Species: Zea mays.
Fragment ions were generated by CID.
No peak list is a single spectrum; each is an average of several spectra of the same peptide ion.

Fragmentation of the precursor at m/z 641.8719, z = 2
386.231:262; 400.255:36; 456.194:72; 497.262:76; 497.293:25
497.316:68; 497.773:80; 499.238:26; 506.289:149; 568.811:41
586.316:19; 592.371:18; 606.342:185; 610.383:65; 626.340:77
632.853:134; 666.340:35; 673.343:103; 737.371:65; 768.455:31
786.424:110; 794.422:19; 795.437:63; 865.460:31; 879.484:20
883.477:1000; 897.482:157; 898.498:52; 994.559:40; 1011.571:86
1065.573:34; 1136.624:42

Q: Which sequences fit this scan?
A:
- ASIKPISAEPAAK	99%

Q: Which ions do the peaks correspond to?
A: y9 883.477 | y4 386.231 | y12++ 606.342 | b9 897.482 | y10++ 506.289 | parent-H2O++ 632.853 | y8 786.424 | y7 673.343 | y10 1011.571 | b10++ 497.773 | y5-H2O 497.262 | b5 497.316 | b6 610.383 | b9 isotope 898.498 | b12 1136.624 | b12++ 568.811 | b10 994.559 | b4 400.255 | b11 1065.573 | b8 768.455 | y9-H2O 865.460 | y10-H2O++ 497.293 | b9-H2O 879.484 | y6 586.316 | b6-H2O 592.371